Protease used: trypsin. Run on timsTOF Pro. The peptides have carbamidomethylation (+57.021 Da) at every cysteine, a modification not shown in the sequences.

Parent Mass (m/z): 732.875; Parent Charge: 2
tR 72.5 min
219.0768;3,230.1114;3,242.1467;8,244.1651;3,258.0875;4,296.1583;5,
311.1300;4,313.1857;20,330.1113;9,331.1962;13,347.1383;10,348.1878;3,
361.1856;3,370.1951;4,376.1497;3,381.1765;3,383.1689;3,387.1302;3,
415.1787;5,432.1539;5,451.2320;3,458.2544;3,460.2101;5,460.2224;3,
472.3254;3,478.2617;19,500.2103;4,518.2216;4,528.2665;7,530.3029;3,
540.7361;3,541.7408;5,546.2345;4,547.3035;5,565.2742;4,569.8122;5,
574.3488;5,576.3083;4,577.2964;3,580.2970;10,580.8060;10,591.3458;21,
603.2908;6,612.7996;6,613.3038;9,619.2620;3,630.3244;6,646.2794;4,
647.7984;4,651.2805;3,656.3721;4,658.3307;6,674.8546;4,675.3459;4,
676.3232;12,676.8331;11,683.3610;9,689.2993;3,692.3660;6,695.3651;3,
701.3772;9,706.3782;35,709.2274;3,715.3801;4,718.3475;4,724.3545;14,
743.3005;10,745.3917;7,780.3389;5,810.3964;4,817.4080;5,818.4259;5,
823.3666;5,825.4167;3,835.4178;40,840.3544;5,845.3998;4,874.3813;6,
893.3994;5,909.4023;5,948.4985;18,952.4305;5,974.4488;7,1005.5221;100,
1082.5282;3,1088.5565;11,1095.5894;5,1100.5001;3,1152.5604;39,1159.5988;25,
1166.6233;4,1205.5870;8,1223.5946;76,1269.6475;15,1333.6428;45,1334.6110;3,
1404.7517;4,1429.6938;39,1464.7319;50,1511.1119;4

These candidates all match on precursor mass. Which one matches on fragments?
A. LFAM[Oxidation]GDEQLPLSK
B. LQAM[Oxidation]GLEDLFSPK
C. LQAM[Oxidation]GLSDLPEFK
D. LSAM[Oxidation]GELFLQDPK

Choice B (LQAM[Oxidation]GLEDLFSPK). b and y ion matches: 3 for A, 16 for B, 10 for C and 3 for D.

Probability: 99%
Marked peaks: 219.0768 internal-AM[Oxidation], 242.1467 b2, 244.1651 y2, 296.1583 b3-NH3, 313.1857 b3, 331.1962 y3, 347.1383 internal-QAM[Oxidation], 348.1878 internal-LFS, 415.1787 internal-GLED, 460.2224 b4, 478.2617 y4, 500.2103 b5-NH3, 591.3458 y5, 603.2908 y11-H2O++, 613.3038 b6-NH3, 630.3244 b6, 676.3232 y12++, 695.3651 b7-CH4SO, 706.3782 y6, 724.3545 prec-NH3++, 810.3964 b8-CH4SO, 817.4080 y7-H2O, 835.4178 y7, 874.3813 b8, 948.4985 y8, 1005.5221 y9, 1088.5565 y10-CH4SO, 1152.5604 y10, 1159.5988 y11-CH4SO, 1205.5870 y11-H2O, 1223.5946 y11, 1333.6428 y12-H2O, 1334.6110 y12-NH3, 1464.7319 prec